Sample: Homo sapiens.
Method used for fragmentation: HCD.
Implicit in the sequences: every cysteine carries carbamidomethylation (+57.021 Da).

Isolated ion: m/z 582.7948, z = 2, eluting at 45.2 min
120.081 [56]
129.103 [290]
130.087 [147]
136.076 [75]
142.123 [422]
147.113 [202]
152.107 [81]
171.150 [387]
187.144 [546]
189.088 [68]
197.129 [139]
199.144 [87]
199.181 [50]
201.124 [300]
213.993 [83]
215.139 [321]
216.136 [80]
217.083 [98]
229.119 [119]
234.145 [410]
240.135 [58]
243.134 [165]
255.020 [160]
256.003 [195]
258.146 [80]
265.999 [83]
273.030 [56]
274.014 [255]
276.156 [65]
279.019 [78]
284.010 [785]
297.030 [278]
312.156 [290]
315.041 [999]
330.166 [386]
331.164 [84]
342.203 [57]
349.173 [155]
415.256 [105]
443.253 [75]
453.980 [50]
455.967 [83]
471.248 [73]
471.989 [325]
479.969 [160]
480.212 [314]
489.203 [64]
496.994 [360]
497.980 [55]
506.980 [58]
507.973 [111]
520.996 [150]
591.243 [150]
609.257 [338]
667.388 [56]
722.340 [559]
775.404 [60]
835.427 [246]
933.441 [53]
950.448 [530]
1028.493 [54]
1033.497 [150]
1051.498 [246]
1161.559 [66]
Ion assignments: 147.113 y1 +K, 234.145 y2 +S, 349.173 y3 +D, 480.212 y4 +M, 609.257 y5 +E, 722.340 y6 +I, 835.427 y7 +I, 950.448 y8 +D, 1051.498 y9 +T, 215.139 b2 +IT, 330.166 b3 +D, 443.253 b4 +I, 129.103 y1-H2O, 130.087 y1-NH3, 216.136 y2-H2O, 331.164 y3-H2O, 591.243 y5-H2O, 1033.497 y9-H2O, 197.129 b2-H2O, 312.156 b3-H2O, 187.144 a2, 415.256 a4, 189.088 int. TD-CO, 201.124 int. DI-CO, 217.083 int. TD, 229.119 int. DI, 243.134 int. IE, 342.203 int. DII, 471.248 int. DIIE, 489.203 int. IEMD
Shortlist:
1. ITDIIEMDSK (very high)
Modified residues: none; Precursor mass error: +0.6 ppm; Bond coverage: 9 of 9; Source protein: Rab5 GDP/GTP exchange factor (RABGEF1, Q9UJ41); Protein's organism: Homo sapiens; Precursor neutral mass: 1163.575 Da; Order not fixed by the main ion series: none